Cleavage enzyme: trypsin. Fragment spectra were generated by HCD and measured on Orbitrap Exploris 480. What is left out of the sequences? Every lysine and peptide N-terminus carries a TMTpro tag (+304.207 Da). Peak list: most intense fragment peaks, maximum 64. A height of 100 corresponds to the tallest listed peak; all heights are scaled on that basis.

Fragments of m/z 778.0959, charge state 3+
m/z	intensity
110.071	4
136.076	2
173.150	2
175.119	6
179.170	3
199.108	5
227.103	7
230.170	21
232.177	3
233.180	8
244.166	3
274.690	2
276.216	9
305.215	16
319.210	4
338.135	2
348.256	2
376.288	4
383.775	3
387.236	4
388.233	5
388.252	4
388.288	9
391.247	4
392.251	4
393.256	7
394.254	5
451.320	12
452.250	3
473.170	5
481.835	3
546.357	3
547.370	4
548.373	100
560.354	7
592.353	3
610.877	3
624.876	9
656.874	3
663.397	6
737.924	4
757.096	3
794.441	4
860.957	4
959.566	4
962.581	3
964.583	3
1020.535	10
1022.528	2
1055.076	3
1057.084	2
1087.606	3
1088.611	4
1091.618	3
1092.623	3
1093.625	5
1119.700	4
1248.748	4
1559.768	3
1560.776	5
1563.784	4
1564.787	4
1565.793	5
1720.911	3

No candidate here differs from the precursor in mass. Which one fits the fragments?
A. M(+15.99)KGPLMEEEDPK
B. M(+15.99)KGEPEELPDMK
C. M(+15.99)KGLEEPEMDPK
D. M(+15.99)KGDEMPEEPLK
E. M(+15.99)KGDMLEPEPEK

Answer: C

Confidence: confident
Identified fragments: 274.690 is y2²⁺, 305.215 is intact tag, 451.320 is y1, 452.250 is b1, 473.170 is int(PEMD), 548.373 is y2, 592.353 is b5²⁺, 656.874 is b6²⁺, 663.397 is y3, 794.441 is y4, 1020.535 is y6, 1119.700 is b5-CH4SO, 1248.748 is b6-CH4SO, 1720.911 is b10-CH4SO